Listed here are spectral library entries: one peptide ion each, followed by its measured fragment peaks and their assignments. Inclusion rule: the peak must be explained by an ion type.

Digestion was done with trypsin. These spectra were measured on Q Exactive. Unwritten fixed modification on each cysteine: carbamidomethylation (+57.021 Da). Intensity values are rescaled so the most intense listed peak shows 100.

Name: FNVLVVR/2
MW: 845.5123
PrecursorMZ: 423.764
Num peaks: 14
72.0816 25 immonium V
86.0972 51 immonium L/I
120.0812 100 immonium F
175.1193 13 y1
213.1601 3 int(VL)
234.1240 3 a2
245.0923 4 b2-NH3
257.1607 4 y2-NH3
262.1190 25 b2
274.1881 4 y2
373.2566 20 y3
486.3406 21 y4
585.4094 15 y5
699.4507 4 y6
ID confidence: 99%

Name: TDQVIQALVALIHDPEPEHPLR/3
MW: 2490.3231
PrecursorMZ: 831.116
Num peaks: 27
175.1191 7 y1
189.0871 6 a2
200.1391 19 int(QV-CO)
213.1596 5 int(VI)
217.0824 30 b2
228.1347 6 int(QV)
242.1500 7 int(IQ)
244.0928 16 int(DQ)
253.0930 21 int(HD)
284.1970 5 int(ALV)
313.1867 21 int(IQA)
341.2182 9 int(QVI)
345.1403 86 b3
355.2336 5 int(ALVA)
385.2555 9 y3
397.2802 5 int(LVAL)
412.2555 6 int(VIQA)
426.2704 5 int(IQAL)
444.2092 41 b4
522.3145 23 y4
557.2929 7 b5
748.4097 22 y6
974.5073 100 y8
1089.5342 31 y9
1226.5912 32 y10
1339.6709 18 y11
1523.7887 6 y13
ID confidence: 99%

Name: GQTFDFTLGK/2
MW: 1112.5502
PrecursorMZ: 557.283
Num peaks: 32
84.0451 30 immonium Q-NH3
84.0815 35 immonium K-NH3
86.0971 83 immonium L/I
88.0400 6 immonium D
101.0715 11 immonium Q
120.0811 64 immonium F
129.1024 48 y1-H2O
130.0864 19 y1-NH3
147.1128 29 y1
158.0922 12 a2
169.0609 86 b2-NH3
186.0874 100 b2
186.1238 15 y2-H2O
204.1344 67 y2
221.1287 18 int(TF-CO)
231.1125 11 int(TF-H2O)
249.1231 10 int(TF)
263.1028 10 int(FD)
269.1239 10 b3-H2O
270.1083 10 b3-NH3
287.1343 15 b3
317.2182 37 y3
346.1396 13 int(TFD-H2O)
364.1503 20 int(TFD)
418.2658 27 y4
511.2190 6 int(TFDF)
565.3347 34 y5
662.3513 5 y6-H2O
680.3614 51 y6
827.4302 31 y7
910.4657 3 y8-H2O
928.4779 42 y8
ID confidence: 99%

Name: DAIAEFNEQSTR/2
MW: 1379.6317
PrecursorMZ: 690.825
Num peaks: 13
101.0713 15 immonium Q
102.0553 16 immonium E
120.0809 35 immonium F
159.0765 53 a2
175.1189 19 y1
187.0713 91 b2
300.1549 74 b3
491.2558 17 y4
620.2983 12 y5
734.3412 55 y6
881.4116 86 y7
1010.4533 69 y8
1081.4901 100 y9
ID confidence: 99%